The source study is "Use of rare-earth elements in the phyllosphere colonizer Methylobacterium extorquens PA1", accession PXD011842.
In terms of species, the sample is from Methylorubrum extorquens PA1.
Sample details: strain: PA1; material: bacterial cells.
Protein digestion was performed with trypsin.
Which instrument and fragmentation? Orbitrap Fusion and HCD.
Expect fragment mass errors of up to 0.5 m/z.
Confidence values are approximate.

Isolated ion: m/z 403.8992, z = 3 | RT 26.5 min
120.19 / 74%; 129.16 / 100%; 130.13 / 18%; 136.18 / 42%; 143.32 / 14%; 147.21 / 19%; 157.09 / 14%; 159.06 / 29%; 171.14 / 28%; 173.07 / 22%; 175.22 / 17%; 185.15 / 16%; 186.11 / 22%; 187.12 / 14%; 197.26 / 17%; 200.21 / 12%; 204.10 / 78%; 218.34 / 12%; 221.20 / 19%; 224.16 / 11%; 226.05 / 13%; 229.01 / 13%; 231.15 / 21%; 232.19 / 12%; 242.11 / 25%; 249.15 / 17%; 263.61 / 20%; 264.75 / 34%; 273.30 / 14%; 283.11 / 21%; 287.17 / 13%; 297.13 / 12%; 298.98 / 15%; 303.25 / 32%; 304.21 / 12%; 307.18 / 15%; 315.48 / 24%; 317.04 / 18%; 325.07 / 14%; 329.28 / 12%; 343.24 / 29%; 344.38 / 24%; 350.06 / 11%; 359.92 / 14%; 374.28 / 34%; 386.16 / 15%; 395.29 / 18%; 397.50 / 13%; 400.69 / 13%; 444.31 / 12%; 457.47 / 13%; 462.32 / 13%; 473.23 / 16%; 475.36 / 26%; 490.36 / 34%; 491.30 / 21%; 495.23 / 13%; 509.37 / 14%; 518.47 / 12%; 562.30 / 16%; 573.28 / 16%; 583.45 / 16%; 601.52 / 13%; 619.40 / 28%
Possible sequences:
1. KITFTGSTAVGK	99%
Mods: none
Chemical formula: C54H92N14O17
Calculated mass: 1208.6765 Da
Precursor error: -0.6 ppm
Cleavages seen: 9 of 11
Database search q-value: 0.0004
Measured neutral mass: 1208.676 Da
Residues whose order the peaks leave open: K1-T3
Peak identities: y1 (147.21), y2 (204.10), y3 (303.25), y4 (374.28), y5 (475.36), y6 (562.30), y7 (619.40), b3 (343.24), b4 (490.36), y1-H2O (129.16), F immonium (120.19)